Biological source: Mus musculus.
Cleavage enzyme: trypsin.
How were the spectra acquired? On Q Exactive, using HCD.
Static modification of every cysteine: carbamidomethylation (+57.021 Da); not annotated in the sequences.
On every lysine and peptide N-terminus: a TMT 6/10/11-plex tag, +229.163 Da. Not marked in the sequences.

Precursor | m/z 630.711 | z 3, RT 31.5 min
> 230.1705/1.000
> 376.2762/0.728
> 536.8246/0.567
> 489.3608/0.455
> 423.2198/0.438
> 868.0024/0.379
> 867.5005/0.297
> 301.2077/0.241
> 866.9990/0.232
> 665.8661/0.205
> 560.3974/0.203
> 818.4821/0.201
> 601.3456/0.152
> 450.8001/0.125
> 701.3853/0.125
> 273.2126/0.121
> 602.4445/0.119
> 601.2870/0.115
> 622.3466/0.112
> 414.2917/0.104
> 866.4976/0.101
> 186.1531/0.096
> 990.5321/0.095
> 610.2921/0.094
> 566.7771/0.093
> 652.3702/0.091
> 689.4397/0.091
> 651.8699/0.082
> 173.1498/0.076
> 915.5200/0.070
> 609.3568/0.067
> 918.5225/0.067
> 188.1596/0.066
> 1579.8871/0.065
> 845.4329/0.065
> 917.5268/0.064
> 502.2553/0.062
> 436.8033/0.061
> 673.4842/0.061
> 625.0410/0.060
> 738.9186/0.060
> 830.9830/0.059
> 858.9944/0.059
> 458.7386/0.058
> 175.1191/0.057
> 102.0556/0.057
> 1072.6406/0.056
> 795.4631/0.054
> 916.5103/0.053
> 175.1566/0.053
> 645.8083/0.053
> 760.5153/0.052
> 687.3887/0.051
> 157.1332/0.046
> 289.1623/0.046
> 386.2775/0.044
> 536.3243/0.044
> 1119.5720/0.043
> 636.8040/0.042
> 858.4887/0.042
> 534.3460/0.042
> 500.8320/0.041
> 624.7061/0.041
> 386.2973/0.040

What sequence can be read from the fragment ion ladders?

The precursor has m/z 630.711 and charge 3+, which gives a neutral mass of 1889.111 Da.

Beginning at water plus a proton (19.018), read the y ions from the C-terminus:
y1 376.2762: +357.2584 = K(+229.16)
y2 489.3608: +113.0846 = L/I
y3 560.3974: +71.0366 = A
y4 689.4397: +129.0423 = E
y5 818.4821: +129.0424 = E
y7 990.5321: +172.0500 = a gap that may be D + G (this step gives no order)
y8 1119.5720: +129.0399 = E
Gap between the last y ion and the whole peptide (MH+): 770.55 = an unresolved gap

Series: b; read from: N-terminus; start: a proton (1.007):
b1 301.2077: +300.2004 = A with the terminal +229.16
b2 414.2917: +113.0840 = L/I
b? 1072.6406: +658.3489 = an unresolved gap

The complement of y 1119.5720 lies 357.26 from b 414.2917: K(+229.16)

From these steps alone: ALKE<172.0500>EEALK. Each L may be isoleucine.

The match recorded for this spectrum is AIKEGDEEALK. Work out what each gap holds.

Gap 172.0500 -> GD (172.048)
The whole peptide comes to 1889.108 Da, against 1889.111 measured.

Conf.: 0.99
Assignments: 230.1705 (tag ion), 376.2762 (y1), 536.8246 (b6^2+), 489.3608 (y2), 301.2077 (b1), 665.8661 (b8^2+), 560.3974 (y3), 818.4821 (y5), 601.3456 (b7^2+), 450.8001 (b4^2+), 701.3853 (b9^2+), 273.2126 (a1), 414.2917 (b2), 990.5321 (y7), 689.4397 (y4), 625.0410 (precursor-17^3+), 738.9186 (y9^2+), 102.0556 (immonium E), 1072.6406 (b6), 795.4631 (y10^2+), 386.2775 (b3^2+), 1119.5720 (y8), 624.7061 (precursor-18^3+), 386.2973 (a2)